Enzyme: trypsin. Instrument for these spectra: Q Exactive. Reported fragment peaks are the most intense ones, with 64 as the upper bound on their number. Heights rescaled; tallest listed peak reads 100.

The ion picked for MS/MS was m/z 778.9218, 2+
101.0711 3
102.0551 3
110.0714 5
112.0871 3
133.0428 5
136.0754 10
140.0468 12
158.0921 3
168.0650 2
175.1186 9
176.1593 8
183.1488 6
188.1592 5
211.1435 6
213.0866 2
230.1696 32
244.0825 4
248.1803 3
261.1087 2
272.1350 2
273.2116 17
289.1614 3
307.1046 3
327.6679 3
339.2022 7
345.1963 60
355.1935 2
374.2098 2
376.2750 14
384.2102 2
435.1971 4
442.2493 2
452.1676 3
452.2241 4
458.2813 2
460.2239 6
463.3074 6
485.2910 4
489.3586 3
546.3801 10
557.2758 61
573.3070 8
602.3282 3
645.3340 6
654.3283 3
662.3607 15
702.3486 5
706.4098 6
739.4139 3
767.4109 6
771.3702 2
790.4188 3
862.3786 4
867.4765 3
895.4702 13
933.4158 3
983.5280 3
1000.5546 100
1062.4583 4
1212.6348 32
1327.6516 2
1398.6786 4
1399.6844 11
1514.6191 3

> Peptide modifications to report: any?
Yes, the peptide carries a TMT 6/10/11-plex tag on the N-terminus.

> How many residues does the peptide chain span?
The peptide is 12 residues long.

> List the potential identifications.
[+229.1629]-DPDPLQPIYGGR (confident, 99%)

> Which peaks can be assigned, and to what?
101.0711 is Imm-Q | 112.0871 is Imm-R-NH3 | 136.0754 is Imm-Y | 158.0921 is y1-NH3 | 175.1186 is y1 | 183.1488 is internal-PL-CO | 211.1435 is internal-PL | 213.0866 is internal-PD | 230.1696 is whole tag | 272.1350 is y3-NH3 | 289.1614 is y3 | 339.2022 is internal-PLQ | 345.1963 is b1 | 374.2098 is internal-PIY | 435.1971 is y4-NH3 | 442.2493 is b2 | 452.2241 is y4 | 557.2758 is b3 | 645.3340 is y6-NH3 | 654.3283 is b4 | 662.3607 is y6 | 739.4139 is a5 | 767.4109 is b5 | 790.4188 is y7 | 867.4765 is a6 | 895.4702 is b6 | 983.5280 is y9-NH3 | 1000.5546 is y9 | 1212.6348 is y11

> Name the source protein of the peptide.
Uncharacterized protein (NEMVEDRAFT_v1g216814, A7SSK6), residues 85 to 96.

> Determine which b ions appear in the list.
b1, b2, b3, b4, b5 and b6.